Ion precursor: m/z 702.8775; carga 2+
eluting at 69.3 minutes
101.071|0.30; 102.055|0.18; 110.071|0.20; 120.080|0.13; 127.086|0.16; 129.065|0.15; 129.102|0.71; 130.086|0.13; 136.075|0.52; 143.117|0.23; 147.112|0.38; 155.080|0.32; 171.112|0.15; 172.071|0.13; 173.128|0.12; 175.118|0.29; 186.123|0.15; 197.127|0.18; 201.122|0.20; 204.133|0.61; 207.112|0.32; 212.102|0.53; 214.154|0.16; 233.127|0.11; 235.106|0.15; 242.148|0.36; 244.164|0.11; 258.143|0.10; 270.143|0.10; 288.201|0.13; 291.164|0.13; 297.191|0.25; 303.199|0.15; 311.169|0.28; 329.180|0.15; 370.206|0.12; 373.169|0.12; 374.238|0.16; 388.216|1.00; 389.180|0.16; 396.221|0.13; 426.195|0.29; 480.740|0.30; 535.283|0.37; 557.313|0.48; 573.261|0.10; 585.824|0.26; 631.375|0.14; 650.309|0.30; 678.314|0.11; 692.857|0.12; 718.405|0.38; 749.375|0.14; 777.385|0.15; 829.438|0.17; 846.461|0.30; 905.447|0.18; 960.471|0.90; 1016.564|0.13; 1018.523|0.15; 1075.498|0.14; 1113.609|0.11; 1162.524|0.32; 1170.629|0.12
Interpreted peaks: 147.112 [y1]; 204.133 [y2]; 303.199 [y3]; 374.238 [y4]; 631.375 [y7]; 718.405 [y8]; 846.461 [y9]; 1016.564 [y11]; 1113.609 [y12]; 557.313 [y12^2+]; 585.824 [y13^2+]; 235.106 [b2]; 389.180 [b4]; 129.102 [y1-H2O]; 130.086 [y1-NH3]; 186.123 [y2-H2O]; 829.438 [y9-NH3]; 207.112 [a2]; 212.102 [int GPG]; 242.148 [int GLA]; 258.143 [int SGL]; 311.169 [int LQS-H2O]; 329.180 [int LQS]; 396.221 [int PGLQ]; 101.071 [immonium Q]; 136.075 [immonium Y]
Best candidate: AYGPGLQSSGLAVGK - 99%
Modified residues: none
Calculated mass: 1403.7409 Da
Backbone bonds with an ion: 10 of 14
From protein: Filamin A (flna, A0A671TIY6)
Protein positions: 719-733
Precursor neutral mass: 1403.740 Da

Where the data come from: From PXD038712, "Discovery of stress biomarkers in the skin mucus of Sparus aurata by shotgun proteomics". This sample is of Sparus aurata origin. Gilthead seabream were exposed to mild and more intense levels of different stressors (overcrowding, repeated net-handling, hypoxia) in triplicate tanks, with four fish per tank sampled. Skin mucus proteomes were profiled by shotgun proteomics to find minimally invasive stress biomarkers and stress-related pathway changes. Conditions of this sample: material: skin mucus; treatment: hypoxia. Proteins were cut into peptides with trypsin. The experiment used Q Exactive as its mass spectrometer.